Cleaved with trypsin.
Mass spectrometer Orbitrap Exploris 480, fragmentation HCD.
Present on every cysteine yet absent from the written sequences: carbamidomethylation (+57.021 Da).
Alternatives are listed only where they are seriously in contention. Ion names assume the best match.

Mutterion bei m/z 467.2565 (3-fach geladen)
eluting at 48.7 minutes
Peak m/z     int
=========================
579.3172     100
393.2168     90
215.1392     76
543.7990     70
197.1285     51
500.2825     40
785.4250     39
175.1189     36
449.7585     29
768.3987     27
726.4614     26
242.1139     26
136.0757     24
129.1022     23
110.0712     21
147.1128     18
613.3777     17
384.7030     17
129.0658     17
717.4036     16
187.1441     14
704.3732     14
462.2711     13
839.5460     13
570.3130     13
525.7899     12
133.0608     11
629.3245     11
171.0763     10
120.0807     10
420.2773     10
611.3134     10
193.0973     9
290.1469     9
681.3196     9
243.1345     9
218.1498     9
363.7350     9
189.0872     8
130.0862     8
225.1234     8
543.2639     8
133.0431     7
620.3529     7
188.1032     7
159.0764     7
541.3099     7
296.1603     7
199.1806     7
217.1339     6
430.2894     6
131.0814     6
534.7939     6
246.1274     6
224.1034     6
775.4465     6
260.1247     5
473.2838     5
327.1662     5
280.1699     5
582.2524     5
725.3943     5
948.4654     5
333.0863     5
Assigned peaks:
175.12  y1 +R
430.29  y3 +VR
280.17  y4^2 +E
785.43  y6 +PE
393.22  y6^2
449.76  y7^2 +L
500.28  y8^2 +T
543.80  y9^2 +S
579.32  y10^2 +A
243.13  b2 +EI
768.40  y6-NH3
384.70  y6-NH3^2
534.79  y9-H2O^2
570.31  y10-H2O^2
225.12  b2-H2O
296.16  b3-H2O
215.14  a2
131.08  int. AS-CO
159.08  int. AS
171.08  int. ST-H2O
189.09  int. ST
242.11  int. AST-H2O
260.12  int. AST
611.31  int. PEEVR
First choice: EIASTLPEEVRR - 0.99
Mods: none; Elemental formula: C59H102N18O21; Calculated mass: 1398.7467 Da; Precursor mass error: +0.7 ppm; Matched intensity: 58%; Bond coverage: 8 of 11; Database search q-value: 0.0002; Neutral mass: 1398.748 Da; Residues the ladder does not order: E1-I2, P7-E8, V10-R11
Likely also present: TDVHEVEEPFAK (3+), giving y1 147.11, y2 218.15, y4 462.27, b5 582.25, b6 681.32, y8 948.47